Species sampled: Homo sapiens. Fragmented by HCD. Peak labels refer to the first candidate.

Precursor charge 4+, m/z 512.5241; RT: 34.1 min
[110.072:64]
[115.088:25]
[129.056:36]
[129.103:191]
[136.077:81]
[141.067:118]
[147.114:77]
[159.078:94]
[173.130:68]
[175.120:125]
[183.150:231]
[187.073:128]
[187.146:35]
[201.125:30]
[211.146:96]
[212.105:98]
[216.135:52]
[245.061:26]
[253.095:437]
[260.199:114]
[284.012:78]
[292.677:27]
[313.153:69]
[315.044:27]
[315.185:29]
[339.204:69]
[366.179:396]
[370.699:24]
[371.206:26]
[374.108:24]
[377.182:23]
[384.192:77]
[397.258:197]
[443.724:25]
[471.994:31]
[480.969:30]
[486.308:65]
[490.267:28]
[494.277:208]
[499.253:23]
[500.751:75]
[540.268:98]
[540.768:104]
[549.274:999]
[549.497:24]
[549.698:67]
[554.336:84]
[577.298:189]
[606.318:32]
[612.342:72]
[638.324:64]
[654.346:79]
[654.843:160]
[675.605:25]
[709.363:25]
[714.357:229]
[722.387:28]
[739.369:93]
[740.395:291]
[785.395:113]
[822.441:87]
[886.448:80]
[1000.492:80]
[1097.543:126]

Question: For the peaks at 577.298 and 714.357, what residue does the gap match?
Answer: The residue matching the gap of 137.059 is histidine (H), residue mass 137.059.

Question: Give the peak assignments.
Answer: 175.120: y(1) +R, 377.182: y(3) +SD, 490.267: y(4) +I, 577.298: y(5) +S, 714.357: y(6) +H, 785.395: y(7) +A, 886.448: y(8) +T, 443.724: y(8)++, 1000.492: y(9) +N, 500.751: y(9)++, 1097.543: y(10) +P, 549.274: y(10)++, 654.346: y(12)++ +PL, 187.073: b(2) +AD, 499.253: b(5) +SKP, 612.342: b(6) +L, 740.395: b(7) +Q, 370.699: b(7)++, 540.268: y(10)-H2O++, 540.768: y(10)-NH3++, 709.363: y(13)-H2O++, 384.192: b(4)-H2O, 722.387: b(7)-H2O, 159.078: a(2), 173.130: int SI-CO, 183.150: int PL-CO, 201.125: int SI, 211.146: int PL, 212.105: int PN, 216.135: int SK, 313.153: int PNT, 339.204: int PLQ, 110.072: H immonium

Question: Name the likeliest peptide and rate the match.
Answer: ADSKPLQPLPNTAHSISDR
Certainty: very strong
Other contenders: none

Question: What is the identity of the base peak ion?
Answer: m/z 549.274 is labelled y(10)++, which refers to the last 10 residues (PNTAHSISDR), charge 2+.

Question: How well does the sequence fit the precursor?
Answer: The expected m/z is 512.5196, making the error +8.7 ppm.